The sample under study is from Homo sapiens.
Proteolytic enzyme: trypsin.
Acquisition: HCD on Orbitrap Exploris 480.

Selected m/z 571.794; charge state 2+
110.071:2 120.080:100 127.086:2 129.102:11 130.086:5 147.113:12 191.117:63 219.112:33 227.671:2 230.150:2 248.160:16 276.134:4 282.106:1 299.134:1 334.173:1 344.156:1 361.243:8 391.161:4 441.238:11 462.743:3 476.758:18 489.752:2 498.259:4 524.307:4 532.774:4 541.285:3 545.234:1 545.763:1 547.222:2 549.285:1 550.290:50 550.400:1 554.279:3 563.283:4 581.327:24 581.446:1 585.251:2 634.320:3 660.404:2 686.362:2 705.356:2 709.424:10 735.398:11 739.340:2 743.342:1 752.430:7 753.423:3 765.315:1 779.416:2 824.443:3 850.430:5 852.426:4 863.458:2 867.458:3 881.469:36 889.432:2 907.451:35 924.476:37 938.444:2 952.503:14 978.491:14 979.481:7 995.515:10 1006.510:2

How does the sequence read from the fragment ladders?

The precursor at m/z 571.794, charge 2+, has a neutral mass of 1141.573 Da.

y ladder from the C-terminus, baseline water + proton = 19.018:
y1 147.113: +128.095 = K
y2 248.160: +101.047 = T
y3 361.243: +113.083 = L/I
y4 524.307: +163.064 = Y
y5 581.327: +57.020 = G
y6 752.430: +171.103 = K(+43.01)
y7 867.458: +115.028 = D
y8 924.476: +57.018 = G
y9 995.515: +71.039 = A
Gap from the last y ion to MH+: 147.07 = F

Stepping through the b ions from the N-terminus, beginning from a proton (1.007):
b2 219.112: +218.105 = tentatively A + F, order unknown
b3 276.134: +57.022 = G
b4 391.161: +115.027 = D

The matched sequence, FAGDK[Carbamyl]GYLTK, has a theoretical mass of 1141.577 Da. Telling L from I takes more than these masses.

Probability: 90%
Peak identities:
ion	m/z
imm(F)	120.080
y1-H2O	129.102
y1-NH3	130.086
y1	147.113
a2	191.117
b2	219.112
y2-H2O	230.150
y2	248.160
b3	276.134
internal GYL	334.173
internal GDK[Carbamyl]	344.156
y3	361.243
b4	391.161
y8²⁺	462.743
y9-NH3²⁺	489.752
y9²⁺	498.259
y4	524.307
b5-NH3	545.234
precursor-NH3²⁺	563.283
y5	581.327
y6-NH3	735.398
y6	752.430
b7-NH3	765.315
y7-NH3	850.430
y7	867.458
y8-NH3	907.451
y8	924.476
y9-NH3	978.491
y9	995.515